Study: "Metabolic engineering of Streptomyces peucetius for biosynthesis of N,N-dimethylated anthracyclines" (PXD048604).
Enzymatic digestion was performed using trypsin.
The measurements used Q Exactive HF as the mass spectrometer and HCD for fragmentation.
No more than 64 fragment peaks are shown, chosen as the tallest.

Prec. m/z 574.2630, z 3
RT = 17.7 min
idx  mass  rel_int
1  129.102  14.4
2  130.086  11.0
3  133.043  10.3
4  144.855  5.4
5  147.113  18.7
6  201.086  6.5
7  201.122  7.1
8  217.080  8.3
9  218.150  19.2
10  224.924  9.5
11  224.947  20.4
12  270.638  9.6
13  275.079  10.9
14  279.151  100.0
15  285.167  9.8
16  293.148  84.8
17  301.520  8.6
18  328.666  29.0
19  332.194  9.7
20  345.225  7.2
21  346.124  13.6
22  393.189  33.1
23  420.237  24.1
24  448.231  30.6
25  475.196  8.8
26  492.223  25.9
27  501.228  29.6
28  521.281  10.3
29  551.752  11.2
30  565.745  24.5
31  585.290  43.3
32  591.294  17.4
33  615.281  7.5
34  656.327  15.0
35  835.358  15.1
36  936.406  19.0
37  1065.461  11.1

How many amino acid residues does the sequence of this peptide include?
It has 14 residues.

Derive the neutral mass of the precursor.
Computed: 1719.767 Da. Method: (m/z − 1.00728) × 3.

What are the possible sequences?
1. RQYHAETDEVC(cam)NAK, probability 99%

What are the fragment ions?
293.148: b4²⁺ | 585.290: b4 | 393.189: b6²⁺ | 448.231: b3 | 501.228: b8²⁺ | 328.666: b5²⁺ | 492.223: y4 | 565.745: b9²⁺ | 420.237: a3 | 218.150: y2 | 936.406: y8 | 147.113: y1 | 591.294: y5 | 835.358: y7 | 656.327: b5 | 129.102: y1-H2O | 346.124: int ETD | 1065.461: y9 | 130.086: y1-NH3 | 275.079: int C(cam)N | 133.043: imm(C(cam)) | 285.167: b2 | 332.194: y3 | 475.196: y4-NH3 | 217.080: int TD | 615.281: b10²⁺ | 201.122: y2-NH3 | 201.086: int AE

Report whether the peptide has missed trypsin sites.
1, on the C-terminal side of R1.

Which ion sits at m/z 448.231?
m/z 448.231 is labelled b3, which refers to the first 3 residues (RQY), charge 1+.